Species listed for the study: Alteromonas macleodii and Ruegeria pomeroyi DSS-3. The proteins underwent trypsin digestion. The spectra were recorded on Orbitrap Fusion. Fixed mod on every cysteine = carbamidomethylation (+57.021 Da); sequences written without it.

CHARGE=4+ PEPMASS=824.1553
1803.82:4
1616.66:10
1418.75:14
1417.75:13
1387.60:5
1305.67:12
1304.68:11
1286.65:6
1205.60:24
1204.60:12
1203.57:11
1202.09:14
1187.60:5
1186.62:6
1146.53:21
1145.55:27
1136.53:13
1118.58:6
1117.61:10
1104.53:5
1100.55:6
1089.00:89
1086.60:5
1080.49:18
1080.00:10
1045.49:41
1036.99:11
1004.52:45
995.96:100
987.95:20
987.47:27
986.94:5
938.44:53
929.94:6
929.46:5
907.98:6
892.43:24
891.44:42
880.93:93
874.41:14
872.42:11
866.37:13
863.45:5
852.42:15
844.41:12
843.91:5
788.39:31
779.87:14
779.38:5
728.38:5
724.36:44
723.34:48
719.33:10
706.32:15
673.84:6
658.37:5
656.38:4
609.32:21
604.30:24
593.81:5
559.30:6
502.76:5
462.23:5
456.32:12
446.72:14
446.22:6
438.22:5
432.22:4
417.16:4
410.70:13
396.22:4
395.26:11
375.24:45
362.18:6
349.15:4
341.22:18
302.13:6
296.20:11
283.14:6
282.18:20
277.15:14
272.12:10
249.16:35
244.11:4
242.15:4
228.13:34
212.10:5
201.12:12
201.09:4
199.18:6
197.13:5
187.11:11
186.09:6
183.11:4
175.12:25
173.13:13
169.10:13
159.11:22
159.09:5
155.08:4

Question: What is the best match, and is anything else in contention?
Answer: {"LYGQFNPALISVDDGQQTETQIRDNDLSR": "almost certain"}

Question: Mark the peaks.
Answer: 159.11 (internal SV-CO) | 169.10 (internal PA) | 173.13 (internal IS-CO) | 175.12 (y1) | 183.11 (internal IS-H2O) | 186.09 (internal GQ) | 187.11 (internal SV) | 201.12 (internal IS) | 212.10 (internal NP) | 242.15 (internal QI) | 249.16 (a2) | 277.15 (b2) | 282.18 (internal PAL) | 283.14 (internal NPA) | 302.13 (internal SVD) | 349.15 (internal YGQ) | 375.24 (y3) | 395.26 (internal PALI) | 396.22 (internal NPAL) | 417.16 (internal SVDD) | 438.22 (y7++) | 462.23 (b4) | 604.30 (y5) | 673.84 (y11++) | 706.32 (b6-NH3) | 719.33 (y6) | 723.34 (b6) | 724.36 (y12++) | 779.38 (y13-H2O++) | 779.87 (y13-NH3++) | 788.39 (y13++) | 843.91 (y14-NH3++) | 852.42 (y14++) | 872.42 (y15-NH3++) | 874.41 (b8-NH3) | 880.93 (y15++) | 891.44 (b8) | 929.94 (y16-NH3++) | 938.44 (y16++) | 986.94 (y17-H2O++) | 995.96 (y17++) | 1004.52 (b9) | 1036.99 (y18-NH3++) | 1045.49 (y18++) | 1080.00 (y19-H2O++) | 1080.49 (y19-NH3++) | 1089.00 (y19++) | 1117.61 (b10) | 1136.53 (y20-H2O++) | 1145.55 (y20++) | 1186.62 (b11-H2O) | 1187.60 (b11-NH3) | 1202.09 (y21++)

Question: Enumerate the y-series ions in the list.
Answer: y1, y3, y5, y6, y7, y11, y12, y13, y14, y15, y16, y17, y18, y19, y20 and y21.

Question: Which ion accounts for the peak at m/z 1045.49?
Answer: m/z 1045.49 is y18++: the last 18 residues (VDDGQQTETQIRDNDLSR), charge 2+.

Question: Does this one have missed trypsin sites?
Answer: 1, on the C-terminal side of R23.

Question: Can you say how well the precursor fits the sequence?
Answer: -1.2 ppm, based on a calculated m/z of 824.1563.